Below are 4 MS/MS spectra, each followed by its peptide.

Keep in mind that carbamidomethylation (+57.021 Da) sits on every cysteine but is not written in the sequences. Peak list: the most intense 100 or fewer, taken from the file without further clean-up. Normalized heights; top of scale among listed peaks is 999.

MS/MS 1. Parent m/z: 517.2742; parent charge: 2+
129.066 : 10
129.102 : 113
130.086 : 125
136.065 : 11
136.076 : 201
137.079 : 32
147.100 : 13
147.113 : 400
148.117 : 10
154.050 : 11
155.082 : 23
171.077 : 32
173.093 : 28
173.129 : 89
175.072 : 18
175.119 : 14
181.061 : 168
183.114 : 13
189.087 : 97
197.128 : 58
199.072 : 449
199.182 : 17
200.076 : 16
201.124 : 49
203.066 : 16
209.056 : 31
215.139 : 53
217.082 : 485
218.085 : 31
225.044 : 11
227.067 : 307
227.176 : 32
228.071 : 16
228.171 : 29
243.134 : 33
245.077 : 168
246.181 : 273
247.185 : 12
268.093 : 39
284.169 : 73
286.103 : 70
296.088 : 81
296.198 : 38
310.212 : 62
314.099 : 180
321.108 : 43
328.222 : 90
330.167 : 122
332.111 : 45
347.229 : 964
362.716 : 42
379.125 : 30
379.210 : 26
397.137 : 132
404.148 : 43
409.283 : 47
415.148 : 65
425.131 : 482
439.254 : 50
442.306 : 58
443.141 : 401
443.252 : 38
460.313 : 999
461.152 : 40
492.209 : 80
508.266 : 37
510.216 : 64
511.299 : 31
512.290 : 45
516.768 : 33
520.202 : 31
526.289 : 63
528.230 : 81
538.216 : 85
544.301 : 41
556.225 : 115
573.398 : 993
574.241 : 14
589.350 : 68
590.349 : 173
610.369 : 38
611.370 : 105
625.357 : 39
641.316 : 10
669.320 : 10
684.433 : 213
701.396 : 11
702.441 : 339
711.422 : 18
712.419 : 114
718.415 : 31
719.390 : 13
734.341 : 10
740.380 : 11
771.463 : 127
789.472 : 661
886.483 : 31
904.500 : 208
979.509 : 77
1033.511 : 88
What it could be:
1. EDSEIITVK, 99%
Chemical formula: C44H76N10O18
Mass error: -0.1 ppm
Bonds covered: 8 of 8
Order taken from the database: none
Matched peaks: y1-H2O (129.102), y1-NH3 (130.086), y1 (147.113), y1 isotope (148.117), TV-CO internal (173.129), DS-CO internal (175.072), TV-H2O internal (183.114), IT-H2O internal (197.128), II-CO internal (199.182), TV internal (201.124), DS internal (203.066), IT internal (215.139), a2 (217.082), a2 isotope (218.085), b2-H2O (227.067), II internal (227.176), b2-H2O isotope (228.071), y2-H2O (228.171), EI internal (243.134), b2 (245.077), y2 (246.181), y2 isotope (247.185), IIT-H2O internal (310.212), b3-H2O (314.099), IIT internal (328.222), SEI internal (330.167), b3 (332.111), y3 (347.229), y4-H2O (442.306), b4-H2O (443.141), SEII internal (443.252), y4 (460.313), b4 (461.152), parent-H2O++ (508.266), b5-H2O (556.225), y5 (573.398), b5 (574.241), y6-H2O (684.433), y6 (702.441), y7-H2O (771.463), y7 (789.472), y8-H2O (886.483), y8 (904.500)

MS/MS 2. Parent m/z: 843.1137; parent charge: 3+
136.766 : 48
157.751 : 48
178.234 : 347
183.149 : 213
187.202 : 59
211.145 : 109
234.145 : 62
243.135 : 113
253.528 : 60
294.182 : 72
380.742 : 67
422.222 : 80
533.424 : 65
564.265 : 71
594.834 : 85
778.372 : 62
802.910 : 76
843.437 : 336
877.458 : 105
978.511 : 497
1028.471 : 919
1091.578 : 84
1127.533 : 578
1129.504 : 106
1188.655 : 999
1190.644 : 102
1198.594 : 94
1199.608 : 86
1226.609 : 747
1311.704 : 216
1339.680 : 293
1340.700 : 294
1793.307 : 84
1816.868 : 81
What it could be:
1. IEQEQREDVVLPITVNEITSSK, 90%
Chemical formula: C108H183N29O40
Mass error: +0.6 ppm
Bonds covered: 10 of 21
Source protein: Uncharacterized protein LOC113492127 isoform X1 (LOC113492127, A0A7E5VAF0)
Order taken from the database: I1-E2, Q3-D8, V15-I18, T19-S20, S21-K22
Matched peaks: LP-CO internal (183.149), LP internal (211.145), y2 (234.145), b2 (243.135), y4 (422.222), b9++ (564.265), y11++ (594.834), y8 (877.458), y9 (978.511), b8 (1028.471), y10 (1091.578), b9 (1127.533), y11 (1188.655), b10 (1226.609), b11 (1339.680)

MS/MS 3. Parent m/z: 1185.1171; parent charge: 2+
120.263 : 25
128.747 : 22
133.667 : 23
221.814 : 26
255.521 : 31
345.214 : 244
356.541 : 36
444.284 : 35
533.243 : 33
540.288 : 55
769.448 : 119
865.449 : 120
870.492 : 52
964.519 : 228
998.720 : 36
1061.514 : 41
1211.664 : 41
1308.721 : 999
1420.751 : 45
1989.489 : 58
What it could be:
1. VSETSTTLNQPPIMTPVEVPTK, 90%
Chemical formula: C103H173N25O36S
Mass error: +0.0 ppm
Bonds covered: 6 of 21
Source protein: Uncharacterized protein LOC113503390 (LOC113503390, A0A7E5WL96)
Order taken from the database: V1-Q10, P12-M14, P16-E18, P20-K22
Matched peaks: y3 (345.214), y4 (444.284), PPIMT internal (540.288), y7 (769.448), y8 (870.492), b10 (1061.514), y11 (1211.664), y12 (1308.721)

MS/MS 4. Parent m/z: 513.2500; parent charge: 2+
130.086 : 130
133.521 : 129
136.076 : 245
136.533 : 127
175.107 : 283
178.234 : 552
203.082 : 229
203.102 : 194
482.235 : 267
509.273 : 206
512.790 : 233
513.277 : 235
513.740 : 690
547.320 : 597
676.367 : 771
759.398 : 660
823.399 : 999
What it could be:
1. TTM(ox)EGTTLR, 90%
Chemical formula: C40H72N12O17S
Mass error: -0.5 ppm
Bonds covered: 3 of 8
Source protein: DNA replication licensing factor MCM6 (LOC113495298, A0A7E5VN70)
Order taken from the database: G5-R9
Matched peaks: a2 (175.107), b2 (203.102), y5 (547.320), y6 (676.367), y7-CH4SO (759.398), y7 (823.399)

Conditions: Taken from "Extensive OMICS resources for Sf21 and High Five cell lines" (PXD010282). Organisms in this study: Spodoptera frugiperda and Trichoplusia ni. Protease: trypsin. Fragment peaks have been charge-reduced to 1+ wherever their charge could be determined.